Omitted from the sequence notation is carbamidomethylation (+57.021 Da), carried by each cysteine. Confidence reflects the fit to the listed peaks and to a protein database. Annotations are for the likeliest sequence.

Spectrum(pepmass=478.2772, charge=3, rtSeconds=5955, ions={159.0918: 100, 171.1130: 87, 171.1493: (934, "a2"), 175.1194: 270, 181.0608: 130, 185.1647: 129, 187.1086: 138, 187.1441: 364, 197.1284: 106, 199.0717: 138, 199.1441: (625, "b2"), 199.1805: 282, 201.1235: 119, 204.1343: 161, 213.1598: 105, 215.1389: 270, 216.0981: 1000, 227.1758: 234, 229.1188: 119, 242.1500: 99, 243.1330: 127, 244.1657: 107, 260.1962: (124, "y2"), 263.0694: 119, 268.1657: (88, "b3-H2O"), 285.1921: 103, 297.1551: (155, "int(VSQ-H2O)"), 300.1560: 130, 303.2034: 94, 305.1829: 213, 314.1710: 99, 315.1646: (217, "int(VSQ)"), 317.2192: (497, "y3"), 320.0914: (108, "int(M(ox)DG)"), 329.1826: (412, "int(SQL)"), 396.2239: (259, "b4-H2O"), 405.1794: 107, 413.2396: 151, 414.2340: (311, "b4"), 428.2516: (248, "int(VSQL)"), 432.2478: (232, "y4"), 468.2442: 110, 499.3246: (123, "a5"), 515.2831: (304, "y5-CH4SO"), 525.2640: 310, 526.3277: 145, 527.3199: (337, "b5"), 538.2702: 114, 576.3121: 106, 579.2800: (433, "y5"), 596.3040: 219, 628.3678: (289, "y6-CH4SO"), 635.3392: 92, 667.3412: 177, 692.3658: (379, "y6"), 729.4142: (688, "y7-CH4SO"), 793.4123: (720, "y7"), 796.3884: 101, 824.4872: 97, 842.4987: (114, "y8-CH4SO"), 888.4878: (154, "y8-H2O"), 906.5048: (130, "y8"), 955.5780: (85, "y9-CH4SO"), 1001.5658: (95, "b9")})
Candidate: VVSQLLTLM(ox)DGLK
Confidence: 99%
Competing matches: none close
Formula: C63H113N15O20S; Explained intensity: 55%; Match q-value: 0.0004; Precursor neutral mass: 1431.810 Da; Residues the ladder does not order: S3-Q4, L12-K13

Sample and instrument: Proteolysis was carried out with trypsin. The peptides were measured on Q Exactive.